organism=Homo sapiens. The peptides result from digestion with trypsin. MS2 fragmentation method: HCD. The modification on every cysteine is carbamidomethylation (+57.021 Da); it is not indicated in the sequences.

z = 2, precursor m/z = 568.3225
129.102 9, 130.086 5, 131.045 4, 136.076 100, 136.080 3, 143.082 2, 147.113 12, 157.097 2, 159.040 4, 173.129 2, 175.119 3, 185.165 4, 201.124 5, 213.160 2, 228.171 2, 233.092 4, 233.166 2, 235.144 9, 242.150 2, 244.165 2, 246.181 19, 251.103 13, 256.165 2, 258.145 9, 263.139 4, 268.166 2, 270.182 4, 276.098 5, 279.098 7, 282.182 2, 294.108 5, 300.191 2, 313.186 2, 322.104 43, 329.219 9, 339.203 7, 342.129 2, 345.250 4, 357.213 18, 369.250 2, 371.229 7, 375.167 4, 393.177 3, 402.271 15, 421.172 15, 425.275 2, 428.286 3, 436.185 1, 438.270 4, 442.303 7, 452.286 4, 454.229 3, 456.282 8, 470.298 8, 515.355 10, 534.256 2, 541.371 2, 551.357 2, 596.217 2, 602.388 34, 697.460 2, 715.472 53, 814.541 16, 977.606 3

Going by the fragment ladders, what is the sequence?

The precursor, m/z 568.3225 with charge state 2+, has neutral mass 1134.630 Da.

From a start of water plus a proton (19.018), the y ions read from the C-terminal end:
y1 147.113: +128.095 = K
y2 246.181: +99.068 = V
y3 345.250: +99.069 = V
y4 402.271: +57.021 = G
y5 515.355: +113.084 = L/I
y6 602.388: +87.033 = S
y7 715.472: +113.084 = L/I
y8 814.541: +99.069 = V
y9 977.606: +163.065 = Y
Delta mass, final y ion to intact peptide (MH+): 158.03 = D with the terminal +43.01

Beginning at a proton (1.007), read the b ions from the N-terminus:
b1 159.040: +158.033 = D with the terminal +43.01
b2 322.104: +163.064 = Y
b3 421.172: +99.068 = V
b4 534.256: +113.084 = L/I

It matches (+43.01)-DYVISLGVVK, which is 1134.628 Da by calculation. These steps cannot tell L from I.

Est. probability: 0.99
Peak labels: {"129.102": "y1-18", "130.086": "y1-17", "131.045": "a1", "136.076": "immonium Y", "147.113": "y1", "157.097": "int GV", "159.040": "b1", "173.129": "int IS-28", "185.165": "int VI-28", "201.124": "int IS", "213.160": "int VI", "228.171": "y2-18", "235.144": "int YV-28", "246.181": "y2", "256.165": "int GVV", "258.145": "int SLG", "263.139": "int YV", "270.182": "int LGV", "282.182": "int VIS-18", "294.108": "a2", "300.191": "int VIS", "322.104": "b2", "345.250": "y3", "357.213": "int SLGV", "369.250": "int LGVV", "371.229": "int ISLG", "393.177": "a3", "402.271": "y4", "421.172": "b3", "515.355": "y5", "534.256": "b4", "602.388": "y6", "697.460": "y7-18", "715.472": "y7", "814.541": "y8", "977.606": "y9"}